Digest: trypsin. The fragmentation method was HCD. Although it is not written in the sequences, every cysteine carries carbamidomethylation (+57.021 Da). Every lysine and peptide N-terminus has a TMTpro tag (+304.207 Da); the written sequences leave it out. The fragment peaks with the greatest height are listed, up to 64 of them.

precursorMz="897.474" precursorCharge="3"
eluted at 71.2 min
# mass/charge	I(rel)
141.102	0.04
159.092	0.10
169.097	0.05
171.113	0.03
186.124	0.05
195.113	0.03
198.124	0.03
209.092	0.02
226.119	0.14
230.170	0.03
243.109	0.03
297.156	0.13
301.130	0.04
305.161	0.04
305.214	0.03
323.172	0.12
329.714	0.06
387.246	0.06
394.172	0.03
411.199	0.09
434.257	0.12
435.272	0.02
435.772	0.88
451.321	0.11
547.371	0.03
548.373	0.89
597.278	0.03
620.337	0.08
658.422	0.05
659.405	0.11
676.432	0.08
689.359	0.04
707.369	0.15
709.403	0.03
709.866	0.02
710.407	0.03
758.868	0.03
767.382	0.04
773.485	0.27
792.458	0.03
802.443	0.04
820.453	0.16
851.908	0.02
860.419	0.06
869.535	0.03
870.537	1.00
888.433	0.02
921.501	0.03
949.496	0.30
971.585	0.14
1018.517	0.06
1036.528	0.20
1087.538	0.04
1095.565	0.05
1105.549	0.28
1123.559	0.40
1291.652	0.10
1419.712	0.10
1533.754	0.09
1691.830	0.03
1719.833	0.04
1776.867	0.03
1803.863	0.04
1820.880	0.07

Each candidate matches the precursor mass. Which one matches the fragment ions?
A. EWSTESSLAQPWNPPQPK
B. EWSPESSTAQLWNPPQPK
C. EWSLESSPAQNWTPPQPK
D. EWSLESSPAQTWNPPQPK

EWSLESSPAQNWTPPQPK, candidate C.

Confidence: 99%
Labelled peaks: 141.10 int. PA-CO; 159.09 immonium W; 169.10 int. PA; 195.11 int. PP; 198.12 int. PQ-CO; 226.12 int. PQ; 243.11 int. QN; 297.16 int. PAQ; 301.13 int. NW; 305.21 intact tag; 323.17 int. PPQ; 387.25 y4 2+; 411.20 int. PAQN; 434.26 b1; 435.77 y5 2+; 451.32 y1; 548.37 y2; 597.28 int. PAQNW; 620.34 b2; 658.42 y3-H2O; 659.41 y3-NH3; 676.43 y3; 689.36 b3-H2O; 707.37 b3; 773.49 y4; 792.46 a4; 802.44 b4-H2O; 820.45 b4; 870.54 y5; 921.50 a5; 949.50 b5; 971.59 y6; 1018.52 b6-H2O; 1036.53 b6; 1095.57 a7; 1105.55 b7-H2O; 1123.56 b7; 1291.65 b9; 1419.71 b10; 1533.75 b11; 1691.83 a12; 1719.83 b12; 1803.86 b13-NH3; 1820.88 b13